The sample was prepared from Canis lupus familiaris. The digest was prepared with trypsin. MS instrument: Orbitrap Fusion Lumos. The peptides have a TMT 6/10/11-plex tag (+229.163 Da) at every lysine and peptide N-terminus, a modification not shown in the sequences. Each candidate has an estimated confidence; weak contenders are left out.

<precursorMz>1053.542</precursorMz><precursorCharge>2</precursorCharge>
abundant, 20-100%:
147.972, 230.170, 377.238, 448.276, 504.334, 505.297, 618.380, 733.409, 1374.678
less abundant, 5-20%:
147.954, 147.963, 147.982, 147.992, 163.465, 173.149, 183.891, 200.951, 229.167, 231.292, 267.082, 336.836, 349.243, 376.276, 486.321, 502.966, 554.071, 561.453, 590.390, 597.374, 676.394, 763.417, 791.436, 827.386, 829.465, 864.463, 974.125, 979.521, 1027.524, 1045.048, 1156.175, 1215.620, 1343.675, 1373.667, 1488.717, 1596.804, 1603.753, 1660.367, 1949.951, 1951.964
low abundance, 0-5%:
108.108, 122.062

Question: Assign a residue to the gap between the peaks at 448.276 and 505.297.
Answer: Gap: 57.021 | Match: glycine (G) | Residue mass: 57.021

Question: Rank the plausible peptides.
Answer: FAGIDGTSTYTSGDQK (0.99)

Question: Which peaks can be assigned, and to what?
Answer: 230.170 cleaved tag; 349.243 a1+; 376.276 y1+; 377.238 b1+; 448.276 b2+; 486.321 y2-H2O+; 504.334 y2+; 505.297 b3+; 590.390 a4+; 618.380 b4+; 676.394 y4+; 733.409 b5+; 763.417 y5+; 864.463 y6+; 1027.524 y7+; 1215.620 y9+; 1343.675 b11+; 1373.667 y11+; 1488.717 y12+

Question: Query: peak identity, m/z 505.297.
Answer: m/z 505.297, ion b3+, the first 3 residues (FAG), charge 1+.